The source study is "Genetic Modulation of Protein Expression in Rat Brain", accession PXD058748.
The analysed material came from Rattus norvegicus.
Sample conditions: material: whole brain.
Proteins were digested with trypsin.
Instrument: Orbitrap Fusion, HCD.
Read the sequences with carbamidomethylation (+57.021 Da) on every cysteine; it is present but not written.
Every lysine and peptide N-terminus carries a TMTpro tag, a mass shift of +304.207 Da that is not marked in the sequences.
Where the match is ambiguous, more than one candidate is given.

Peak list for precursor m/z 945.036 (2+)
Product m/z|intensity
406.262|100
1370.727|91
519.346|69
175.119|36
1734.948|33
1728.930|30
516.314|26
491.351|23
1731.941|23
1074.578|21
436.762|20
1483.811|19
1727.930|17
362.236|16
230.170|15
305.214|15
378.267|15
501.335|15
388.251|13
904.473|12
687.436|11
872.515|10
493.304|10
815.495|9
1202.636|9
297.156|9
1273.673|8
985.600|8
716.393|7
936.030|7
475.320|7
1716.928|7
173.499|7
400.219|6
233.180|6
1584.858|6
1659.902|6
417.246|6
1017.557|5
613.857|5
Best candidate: TLPAQGLSTAEVLER, 0.99
Modifications: only the fixed ones
Monoisotopic mass: 1888.0590 Da
Bonds covered: 11 of 14
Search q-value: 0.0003
Source protein: Sphingosine-1-phosphate lyase 1 (Sgpl1, Q8CHN6)
Precursor neutral mass: 1888.057 Da
Ions assigned: 175.12: y1; 417.25: y3; 516.31: y4; 716.39: y6; 904.47: y8; 1017.56: y9; 1074.58: y10; 1202.64: y11; 1273.67: y12; 1370.73: y13; 1483.81: y14; 406.26: b1; 519.35: b2; 687.44: b4; 815.50: b5; 872.52: b6; 985.60: b7; 400.22: y3-NH3; 501.34: b2-H2O; 378.27: a1; 491.35: a2; 936.03: precursor-H2O²⁺; 297.16: int PAQ; 305.21: tag ion